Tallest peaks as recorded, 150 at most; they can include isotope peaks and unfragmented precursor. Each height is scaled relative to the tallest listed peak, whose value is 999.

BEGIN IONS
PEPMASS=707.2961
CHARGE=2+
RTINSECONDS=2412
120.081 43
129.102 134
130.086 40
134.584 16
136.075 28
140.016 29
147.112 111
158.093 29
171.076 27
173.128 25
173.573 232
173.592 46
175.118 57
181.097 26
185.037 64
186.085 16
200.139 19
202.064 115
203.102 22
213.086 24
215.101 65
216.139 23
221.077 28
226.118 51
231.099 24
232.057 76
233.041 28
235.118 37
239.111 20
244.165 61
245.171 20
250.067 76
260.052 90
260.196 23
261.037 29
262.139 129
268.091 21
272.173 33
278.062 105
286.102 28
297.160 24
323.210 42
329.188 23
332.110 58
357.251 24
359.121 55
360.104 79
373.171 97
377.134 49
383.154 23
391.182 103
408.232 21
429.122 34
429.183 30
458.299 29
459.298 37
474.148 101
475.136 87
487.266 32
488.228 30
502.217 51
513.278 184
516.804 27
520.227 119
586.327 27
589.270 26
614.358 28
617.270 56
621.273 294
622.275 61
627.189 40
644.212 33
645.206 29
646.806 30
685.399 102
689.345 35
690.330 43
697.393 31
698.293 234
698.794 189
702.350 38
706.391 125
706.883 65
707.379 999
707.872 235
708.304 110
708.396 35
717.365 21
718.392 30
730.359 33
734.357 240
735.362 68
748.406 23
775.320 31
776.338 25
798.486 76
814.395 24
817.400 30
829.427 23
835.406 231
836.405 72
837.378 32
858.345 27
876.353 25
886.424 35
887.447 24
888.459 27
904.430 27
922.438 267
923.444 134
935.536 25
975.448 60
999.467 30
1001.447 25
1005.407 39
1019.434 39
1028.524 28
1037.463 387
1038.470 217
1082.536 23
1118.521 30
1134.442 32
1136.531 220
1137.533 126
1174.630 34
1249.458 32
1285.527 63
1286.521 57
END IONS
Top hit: QC(mmts)VDSTLTEEDK [confident, 99%]
Precursor error: -1.6 ppm; Explained intensity: 50%
Annotated peaks: 147.112 y1 | 262.139 y2 | 391.182 y3 | 520.227 y4 | 621.273 y5 | 734.357 y6 | 835.406 y7 | 922.438 y8 | 1037.463 y9 | 1136.531 y10 | 1285.527 y11 | 278.062 b2 | 377.134 b3 | 129.102 y1-18 | 130.086 y1-17 | 373.171 y3-18 | 502.217 y4-18 | 817.400 y7-18 | 904.430 y8-18 | 1118.521 y10-18 | 260.052 b2-18 | 261.037 b2-17 | 359.121 b3-18 | 360.104 b3-17 | 474.148 b4-18 | 475.136 b4-17 | 876.353 b8-18 | 1005.407 b9-18 | 1134.442 b10-18 | 250.067 a2 | 698.293 precursor-18(2+) | 203.102 internal TE-28 | 213.086 internal TE-18 | 215.101 internal VD | 231.099 internal TE | 622.275 y5 isotope | 698.794 precursor-18(2+) isotope | 735.362 y6 isotope | 836.405 y7 isotope | 923.444 y8 isotope | 1038.470 y9 isotope | 1137.533 y10 isotope | 1286.521 y11 isotope

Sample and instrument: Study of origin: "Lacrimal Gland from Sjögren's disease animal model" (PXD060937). The biological source of the sample is Mus musculus. The study compares the lacrimal gland proteome of a mouse model of Sjögren's disease and aqueous-deficient dry eye with wild-type control mice. Lacrimal glands from 38-week-old male NOD-derived NOR/LtJ mice and age- and sex-matched BALB/c controls were analysed by label-free quantitative proteomics. Sample conditions: material: lacrimal gland; strain: BALB/c; health: healthy control; time: 38 weeks of age; extract: urea lysate, S-Trap tryptic digest. Peptides were produced with trypsin as the protease. Instrument: Orbitrap Fusion ETD; fragmentation: HCD.